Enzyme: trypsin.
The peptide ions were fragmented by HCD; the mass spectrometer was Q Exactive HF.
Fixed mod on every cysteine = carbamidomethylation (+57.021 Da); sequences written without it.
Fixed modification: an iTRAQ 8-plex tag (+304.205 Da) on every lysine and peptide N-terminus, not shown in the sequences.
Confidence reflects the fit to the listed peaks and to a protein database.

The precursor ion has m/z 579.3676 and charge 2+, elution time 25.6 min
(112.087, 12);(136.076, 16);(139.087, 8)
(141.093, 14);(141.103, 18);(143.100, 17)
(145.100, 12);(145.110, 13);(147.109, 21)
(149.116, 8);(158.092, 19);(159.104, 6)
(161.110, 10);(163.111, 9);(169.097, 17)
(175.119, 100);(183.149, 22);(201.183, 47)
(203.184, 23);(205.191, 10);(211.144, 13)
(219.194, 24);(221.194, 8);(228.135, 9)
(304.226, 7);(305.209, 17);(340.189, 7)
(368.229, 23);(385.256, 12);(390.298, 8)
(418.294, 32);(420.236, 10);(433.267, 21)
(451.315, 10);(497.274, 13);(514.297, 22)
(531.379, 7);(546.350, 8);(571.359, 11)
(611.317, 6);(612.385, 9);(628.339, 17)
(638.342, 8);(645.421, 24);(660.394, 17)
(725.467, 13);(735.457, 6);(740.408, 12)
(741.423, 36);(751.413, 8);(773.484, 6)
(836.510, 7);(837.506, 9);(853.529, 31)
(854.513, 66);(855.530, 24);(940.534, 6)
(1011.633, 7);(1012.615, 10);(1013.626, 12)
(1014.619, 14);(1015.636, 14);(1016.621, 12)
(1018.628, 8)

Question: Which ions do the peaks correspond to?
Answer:
y1 175.119
y3-NH3 368.229
b1 433.267
y1-NH3 158.092
b3 660.394
y6 725.467
y3 385.256
immonium R-NH3 112.087
y5 612.385
b2 546.350
b4 773.484

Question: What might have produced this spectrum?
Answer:
  QLNLPIR - 0.98

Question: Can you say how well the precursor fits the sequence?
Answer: From the calculated m/z, 579.3690, an error of -2.5 ppm follows.

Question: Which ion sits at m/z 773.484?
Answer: Peak m/z 773.484 -> b4: the first 4 residues (QLNL), charge 1+.